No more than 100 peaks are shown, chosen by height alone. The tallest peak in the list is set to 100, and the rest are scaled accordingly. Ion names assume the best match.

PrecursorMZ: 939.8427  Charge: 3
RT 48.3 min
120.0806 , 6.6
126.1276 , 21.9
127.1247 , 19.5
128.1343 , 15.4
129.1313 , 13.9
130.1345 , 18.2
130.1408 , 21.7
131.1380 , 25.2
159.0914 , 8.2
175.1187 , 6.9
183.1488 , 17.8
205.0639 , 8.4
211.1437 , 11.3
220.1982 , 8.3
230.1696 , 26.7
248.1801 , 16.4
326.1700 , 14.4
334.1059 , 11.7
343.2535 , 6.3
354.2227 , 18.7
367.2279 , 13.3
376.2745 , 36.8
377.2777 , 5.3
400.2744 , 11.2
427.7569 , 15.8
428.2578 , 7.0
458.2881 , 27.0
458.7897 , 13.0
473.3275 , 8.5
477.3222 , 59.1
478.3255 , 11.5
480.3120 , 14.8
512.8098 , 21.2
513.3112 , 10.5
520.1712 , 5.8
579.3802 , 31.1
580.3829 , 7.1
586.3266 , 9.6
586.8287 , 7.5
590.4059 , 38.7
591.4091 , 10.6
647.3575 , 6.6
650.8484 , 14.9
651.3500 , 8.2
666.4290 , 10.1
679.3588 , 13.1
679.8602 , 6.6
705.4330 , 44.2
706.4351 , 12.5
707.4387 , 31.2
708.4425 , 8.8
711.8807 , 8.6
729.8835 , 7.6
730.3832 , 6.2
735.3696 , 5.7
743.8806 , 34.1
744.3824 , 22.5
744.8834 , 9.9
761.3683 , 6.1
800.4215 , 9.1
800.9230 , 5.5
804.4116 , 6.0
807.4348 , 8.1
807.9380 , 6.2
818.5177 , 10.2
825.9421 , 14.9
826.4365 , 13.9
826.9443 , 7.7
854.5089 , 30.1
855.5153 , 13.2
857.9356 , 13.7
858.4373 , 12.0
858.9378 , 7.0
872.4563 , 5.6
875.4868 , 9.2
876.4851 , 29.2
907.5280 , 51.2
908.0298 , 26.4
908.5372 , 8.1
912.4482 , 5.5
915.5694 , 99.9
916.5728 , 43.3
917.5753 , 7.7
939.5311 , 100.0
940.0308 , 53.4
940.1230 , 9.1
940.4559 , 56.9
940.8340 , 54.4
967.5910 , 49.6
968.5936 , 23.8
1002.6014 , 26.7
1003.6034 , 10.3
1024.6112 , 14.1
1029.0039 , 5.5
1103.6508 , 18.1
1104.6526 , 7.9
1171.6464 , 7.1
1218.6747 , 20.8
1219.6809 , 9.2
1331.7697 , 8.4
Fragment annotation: y1 (376.2745), y2 (477.3222), y3 (590.4059), y4 (705.4330), y5 (818.5177), y6 (915.5694), y6^2 (458.2881), y7 (1002.6014), y8 (1103.6508), y9 (1218.6747), y10 (1331.7697), b1 (367.2279), b2 (480.3120), b3 (579.3802), b4 (707.4387), b4^2 (354.2227), b5 (854.5089), b5^2 (427.7569), b6 (967.5910), b7 (1024.6112), b7^2 (512.8098), b8 (1171.6464), b8^2 (586.3266), b9^2 (650.8484), b10^2 (679.3588), b11^2 (743.8806), b12^2 (800.4215), b13^2 (857.9356), b11-NH3^2 (735.3696), int PI-CO (183.1488), int GM(+15.99) (205.0639), int PI (211.1437), int PID (326.1700), int GM(+15.99)E (334.1059), imm. F (120.0806), cleaved tag (230.1696), reporter (126.1276), reporter (127.1247), reporter (128.1343), reporter (129.1313), reporter (130.1345), reporter (130.1408), reporter (131.1380), y1 13C (377.2777), b5^2 13C (428.2578), y6^2 13C (458.7897), y2 13C (478.3255), b7^2 13C (513.3112), b3 13C (580.3829), b8^2 13C (586.8287), y3 13C (591.4091), b9^2 13C (651.3500), b10^2 13C (679.8602), y4 13C (706.4351), b4 13C (708.4425), b11^2 13C (744.3824), b11^2 13C2 (744.8834), b12^2 13C (800.9230), b5 13C (855.5153), b13^2 13C (858.4373), b13^2 13C2 (858.9378), y6 13C (916.5728), y6 13C2 (917.5753), b6 13C (968.5936), y7 13C (1003.6034), y8 13C (1104.6526), y9 13C (1219.6809)
Match: (+229.16)-HLVQFIGM(+15.99)EGELDTSPIDITK(+229.16) [very strong]
Mods: a TMT 6/10/11-plex tag on the N-terminus, oxidation on M8 and a TMT 6/10/11-plex tag on K21
Molecular formula: C120[13C]8H207N27[15N]2O39S
Mass error: +1.0 ppm
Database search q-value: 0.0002
Protein's organism: Oceanidesulfovibrio marinus

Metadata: The sample was sourced from Oceanidesulfovibrio marinus. Sample details: run type: fraction series; strain: CS1; material: cells. Proteins were proteolysed with trypsin. Tandem mass spectra were obtained on Q Exactive Plus by means of HCD fragmentation.